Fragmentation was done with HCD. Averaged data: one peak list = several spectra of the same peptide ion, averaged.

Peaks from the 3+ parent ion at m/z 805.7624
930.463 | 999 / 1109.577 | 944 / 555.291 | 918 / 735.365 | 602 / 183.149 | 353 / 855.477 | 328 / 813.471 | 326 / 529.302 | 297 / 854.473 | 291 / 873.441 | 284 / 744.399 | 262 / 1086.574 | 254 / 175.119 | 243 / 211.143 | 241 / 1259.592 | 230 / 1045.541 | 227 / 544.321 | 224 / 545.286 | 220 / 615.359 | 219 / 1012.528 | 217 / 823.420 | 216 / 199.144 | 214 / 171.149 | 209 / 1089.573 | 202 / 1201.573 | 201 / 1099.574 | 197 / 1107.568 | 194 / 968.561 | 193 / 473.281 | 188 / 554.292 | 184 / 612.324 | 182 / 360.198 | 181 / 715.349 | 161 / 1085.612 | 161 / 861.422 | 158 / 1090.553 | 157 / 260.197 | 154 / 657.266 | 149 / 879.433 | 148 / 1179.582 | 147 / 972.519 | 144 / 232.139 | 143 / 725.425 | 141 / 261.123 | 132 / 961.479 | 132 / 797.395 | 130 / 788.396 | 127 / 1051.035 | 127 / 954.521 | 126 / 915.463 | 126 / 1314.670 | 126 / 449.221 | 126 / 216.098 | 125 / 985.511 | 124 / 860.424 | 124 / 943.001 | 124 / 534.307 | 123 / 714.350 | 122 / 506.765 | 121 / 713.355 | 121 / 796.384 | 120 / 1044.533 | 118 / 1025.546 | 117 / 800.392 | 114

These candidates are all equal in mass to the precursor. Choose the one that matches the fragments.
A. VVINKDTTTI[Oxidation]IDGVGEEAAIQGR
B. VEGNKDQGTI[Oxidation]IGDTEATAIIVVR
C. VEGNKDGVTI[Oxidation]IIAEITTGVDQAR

A. A count of matched b and y ions gives 15 for A, 2 for B and 3 for C.

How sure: 99%
Fragment assignments: 171.149 a_2 | 175.119 y_1 | 199.144 b_2 | 232.139 y_2 | 360.198 y_3 | 473.281 y_4 | 506.765 y_10-NH3++ | 544.321 y_5 | 615.359 y_6 | 713.355 y_14-H2O++ | 744.399 y_7 | 823.420 y_16++ | 854.473 b_8-NH3 | 873.441 y_8 | 930.463 y_9 | 954.521 b_9-H2O | 972.519 b_9 | 1086.574 y_11 | 1201.573 y_12 | 1314.670 y_13